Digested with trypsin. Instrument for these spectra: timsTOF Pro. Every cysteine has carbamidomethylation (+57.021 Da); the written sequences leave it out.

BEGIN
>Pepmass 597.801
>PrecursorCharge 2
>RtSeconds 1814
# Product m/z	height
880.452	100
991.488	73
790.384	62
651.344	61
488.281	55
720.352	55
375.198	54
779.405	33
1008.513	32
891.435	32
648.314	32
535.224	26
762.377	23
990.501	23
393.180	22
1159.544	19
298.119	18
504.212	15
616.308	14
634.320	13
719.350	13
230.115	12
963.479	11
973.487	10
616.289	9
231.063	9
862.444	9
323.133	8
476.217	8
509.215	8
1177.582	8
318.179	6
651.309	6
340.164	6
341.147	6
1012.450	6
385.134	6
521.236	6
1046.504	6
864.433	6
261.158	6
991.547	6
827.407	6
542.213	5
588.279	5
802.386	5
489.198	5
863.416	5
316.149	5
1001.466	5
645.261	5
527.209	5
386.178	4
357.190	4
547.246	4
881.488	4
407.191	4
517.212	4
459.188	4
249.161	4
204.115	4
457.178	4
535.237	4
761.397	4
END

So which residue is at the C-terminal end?
The residue is lysine (K).

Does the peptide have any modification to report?
Negative.

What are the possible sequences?
1) WQTQYIGGNK: high

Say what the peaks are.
{"y2 +NK": 261.158, "y3 +G": 318.179, "y4 +G": 375.198, "y5 +I": 488.281, "y6 +Y": 651.344, "y7 +Q": 779.405, "y8 +T": 880.452, "y9 +Q": 1008.513, "y4-H2O": 357.190, "y6-NH3": 634.320, "y7-NH3": 762.377, "y8-H2O": 862.444, "y8-NH3": 863.416, "y9-H2O": 990.501, "y9-NH3": 991.488, "b2-NH3": 298.119, "b6-H2O": 802.386, "internal QT": 230.115, "internal TQY": 393.180, "internal QTQY": 521.236}
Probable second peptide in the scan: DDATAAIECAR (2+), giving b2 231.063, y5 648.314, y6 719.350, y7 790.384, y8 891.435